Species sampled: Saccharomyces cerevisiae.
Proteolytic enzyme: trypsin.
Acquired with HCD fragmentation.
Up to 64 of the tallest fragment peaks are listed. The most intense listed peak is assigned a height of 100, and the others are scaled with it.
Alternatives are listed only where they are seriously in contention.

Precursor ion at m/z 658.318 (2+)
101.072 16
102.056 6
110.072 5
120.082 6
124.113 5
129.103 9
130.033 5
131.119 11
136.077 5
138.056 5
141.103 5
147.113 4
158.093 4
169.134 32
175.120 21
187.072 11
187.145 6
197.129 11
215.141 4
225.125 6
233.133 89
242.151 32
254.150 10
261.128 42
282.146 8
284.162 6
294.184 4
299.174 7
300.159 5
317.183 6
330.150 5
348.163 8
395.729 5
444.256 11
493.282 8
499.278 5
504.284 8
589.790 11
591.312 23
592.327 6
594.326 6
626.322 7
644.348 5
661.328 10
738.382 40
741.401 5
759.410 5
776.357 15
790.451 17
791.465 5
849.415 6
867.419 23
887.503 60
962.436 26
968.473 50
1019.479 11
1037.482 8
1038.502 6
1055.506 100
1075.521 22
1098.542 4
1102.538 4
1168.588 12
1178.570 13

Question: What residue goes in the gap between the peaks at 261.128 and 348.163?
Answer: That is a gap of 87.035, so it matches serine (S) (residue mass 87.032).

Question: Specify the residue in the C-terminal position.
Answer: Arginine (R)

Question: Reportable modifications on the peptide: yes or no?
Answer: Yes, the peptide has oxidation on M1.

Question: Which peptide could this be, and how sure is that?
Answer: {"M(ox)LSTEFSSLER": 0.99}

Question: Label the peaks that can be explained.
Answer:
- 1055.506: y_9
- 233.133: a_2
- 968.473: y_8
- 261.128: b_2
- 738.382: y_6
- 591.312: y_5
- 867.419: y_7
- 175.120: y_1
- 1168.588: y_10
- 197.129: b_2-CH4SO
- 504.284: y_4
- 348.163: b_3
- 626.322: parent-CH4SO^2
- 120.082: Imm-F
- 849.415: y_7-H2O
- 284.162: b_3-CH4SO
- 102.056: Imm-E
- 330.150: b_3-H2O
- 158.093: y_1-NH3

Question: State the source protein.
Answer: Meiotic sister-chromatid recombination protein 6, mitochondrial (MSC6, Q08818), residues 234 to 244.

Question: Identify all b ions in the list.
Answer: b2 and b3.

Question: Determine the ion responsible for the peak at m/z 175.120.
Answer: m/z 175.120, ion y_1, the last residue (R), charge 1+.